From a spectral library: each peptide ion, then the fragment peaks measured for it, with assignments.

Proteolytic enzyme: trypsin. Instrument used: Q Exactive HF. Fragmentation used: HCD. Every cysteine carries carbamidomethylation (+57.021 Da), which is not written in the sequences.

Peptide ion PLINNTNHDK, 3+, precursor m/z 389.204
100.076	15	?
101.071	11	?
102.055	31	?
110.072	99	imm H
122.071	10	?
127.087	17	?
128.071	12	?
128.082	14	?
129.066	25	?
129.102	100	y(1)-H2O
130.087	92	y(1)-NH3
133.061	26	?
136.076	44	?
141.102	13	?
143.118	13	?
147.076	35	?
147.113	79	y(1)
150.066	12	?
155.082	49	?
157.097	17	?
159.113	17	?
161.128	23	?
167.093	45	?
173.128	10	?
175.120	30	?
178.061	32	?
183.113	18	?
183.149	88	a(2)
186.124	12	?
187.107	11	?
195.089	78	?
197.129	11	?
199.181	69	?
201.124	46	?
204.135	44	?
211.071	10	?
211.145	67	b(2)
212.103	18	?
213.086	13	?
215.139	19	?
226.155	35	?
227.176	11	?
228.099	21	?
230.113	74	?
240.098	11	?
252.108	11	?
253.094	14	?
254.150	12	?
262.140	10	y(2)
262.176	17	?
358.151	14	?
360.198	10	?
399.199	15	y(3)
446.718	13	?
486.240	10	?
513.241	17	y(4)
535.281	13	b(5)-NH3
581.331	13	?
582.331	15	?
614.287	12	y(5)
728.330	10	y(6)
825.350	16	y(7)-NH3
826.343	10	?
842.369	27	y(7)
Reliability: firm, 99%

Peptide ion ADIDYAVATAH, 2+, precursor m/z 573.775
102.056	9	?
110.072	23	imm H
115.087	5	?
126.055	4	?
129.102	8	?
136.076	25	imm Y
141.066	22	?
147.113	9	?
156.077	100	y(1)
157.134	14	?
159.076	24	a(2)
171.076	8	?
171.113	9	AV internal
175.119	12	?
185.128	7	?
185.165	5	?
187.071	38	b(2)
189.087	8	?
199.071	19	?
201.123	31	DI-CO internal
207.113	4	YA-CO internal
209.103	4	y(2)-H2O
217.082	8	?
224.103	7	?
227.114	39	y(2)
229.118	30	DI internal
235.107	9	YA internal
242.149	5	AVA internal
251.103	13	DY-CO internal
252.099	4	?
254.150	10	?
258.108	8	?
270.108	18	?
272.160	9	a(3)
279.097	16	DY internal
288.119	18	?
288.203	8	?
300.154	12	b(3)
305.113	6	?
325.186	10	?
328.161	29	y(3)
333.177	16	?
340.168	6	?
344.144	11	DID internal
350.134	23	DYA internal
355.199	21	?
381.189	11	y(4)-H2O
383.192	18	?
396.223	5	?
399.198	31	y(4)
415.183	17	b(4)
444.208	5	?
449.203	8	DYAV internal
462.219	12	?
498.267	20	y(5)
504.207	4	?
533.257	27	?
569.302	24	y(6)
632.324	33	?
732.368	20	y(7)
745.409	51	?
847.394	24	y(8)
858.487	10	?
929.525	8	?
Reliability: firm, 99%

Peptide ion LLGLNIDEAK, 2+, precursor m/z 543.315
101.072	8	?
102.056	10	imm E
110.072	10	?
120.081	92	?
129.066	16	?
129.102	24	y(1)-H2O
130.086	7	y(1)-NH3
133.061	33	?
136.076	19	?
143.118	16	?
147.101	18	?
147.112	11	y(1)
152.034	10	?
169.061	15	?
171.113	15	?
173.129	11	?
175.119	7	?
183.149	19	?
186.087	15	?
197.128	8	?
199.181	100	a(2)
200.139	14	y(2)-H2O
201.124	16	y(2)-NH3
211.146	8	?
212.102	6	?
213.089	6	?
217.135	8	?
218.150	12	y(2)
219.149	31	?
227.085	6	?
227.175	24	b(2)
228.134	13	?
229.118	6	?
247.143	8	?
255.145	9	?
275.170	7	?
276.359	6	?
284.196	16	b(3)
285.156	15	GLN internal
316.004	8	?
317.007	14	?
329.180	12	y(3)-H2O
340.167	6	?
347.193	7	y(3)
398.241	7	LGLN internal
435.211	7	?
462.217	16	y(4)
465.224	6	?
496.258	7	?
573.844	7	?
575.302	9	y(5)
616.860	24	?
617.353	13	?
642.311	6	?
648.336	6	?
673.402	17	?
689.344	15	y(6)
721.926	66	?
802.432	8	y(7)
822.472	7	?
839.386	17	?
859.452	62	y(8)
923.499	11	?
972.528	15	y(9)
Reliability: firm, 99%

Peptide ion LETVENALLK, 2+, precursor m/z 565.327
101.071	9	?
102.055	26	imm E
110.072	7	?
120.081	16	?
129.102	16	y(1)-H2O
130.087	12	y(1)-NH3
136.076	24	?
141.065	7	?
147.113	19	y(1)
155.118	11	?
156.077	8	?
159.092	8	?
165.055	8	?
173.129	35	TV-CO internal
175.119	7	?
182.081	11	?
183.113	8	TV-H2O internal
183.149	12	?
187.108	6	?
187.144	11	?
197.129	6	?
199.180	8	?
200.139	20	?
201.123	23	TV internal
212.102	6	?
215.139	100	a(2)
227.084	7	?
228.135	5	?
229.119	16	VE internal
234.123	8	?
243.134	59	b(2)
260.196	11	y(2)
261.159	6	?
266.148	5	?
297.158	6	?
299.171	6	NAL internal
315.130	8	ENA internal
319.167	8	?
324.121	6	?
326.171	12	b(3)-H2O
340.165	8	?
344.181	13	b(3)
373.281	12	y(3)
402.229	7	?
426.235	8	?
444.317	8	y(4)
472.229	7	?
475.233	6	?
515.247	7	?
547.726	5	?
557.269	8	?
558.358	11	y(5)
628.336	6	?
637.327	21	?
687.404	36	y(6)
688.398	10	?
786.473	19	y(7)
789.372	5	?
869.520	7	?
887.518	56	y(8)
902.457	6	?
934.546	5	?
998.548	11	y(9)-H2O
1016.559	8	y(9)
Reliability: firm, 99%